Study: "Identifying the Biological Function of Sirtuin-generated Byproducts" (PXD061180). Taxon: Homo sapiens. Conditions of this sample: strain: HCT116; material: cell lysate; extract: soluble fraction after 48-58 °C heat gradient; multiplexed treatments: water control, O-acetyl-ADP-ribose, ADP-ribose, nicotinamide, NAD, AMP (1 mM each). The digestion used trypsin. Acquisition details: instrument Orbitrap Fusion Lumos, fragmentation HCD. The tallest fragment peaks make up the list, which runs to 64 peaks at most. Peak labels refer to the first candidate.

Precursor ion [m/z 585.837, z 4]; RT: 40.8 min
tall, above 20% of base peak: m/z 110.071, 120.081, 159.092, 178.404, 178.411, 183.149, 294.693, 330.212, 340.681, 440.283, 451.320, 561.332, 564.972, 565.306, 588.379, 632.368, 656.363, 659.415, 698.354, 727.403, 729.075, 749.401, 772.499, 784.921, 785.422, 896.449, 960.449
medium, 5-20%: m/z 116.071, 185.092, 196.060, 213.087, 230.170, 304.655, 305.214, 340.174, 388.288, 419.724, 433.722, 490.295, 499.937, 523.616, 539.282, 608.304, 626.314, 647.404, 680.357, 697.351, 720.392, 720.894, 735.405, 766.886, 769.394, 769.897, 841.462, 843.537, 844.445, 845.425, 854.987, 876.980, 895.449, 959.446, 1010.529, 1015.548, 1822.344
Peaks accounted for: y1 451.320; y2 588.379; y2^2 294.693; y3 659.415; y3^2 330.212; y4 772.499; y5 843.537; imm H 110.071; tag ion 305.214
Putative peptide: YASLC[+57.0215]GK[+304.2071]SGRLALAHK[+304.2071] (70%) / other (30%)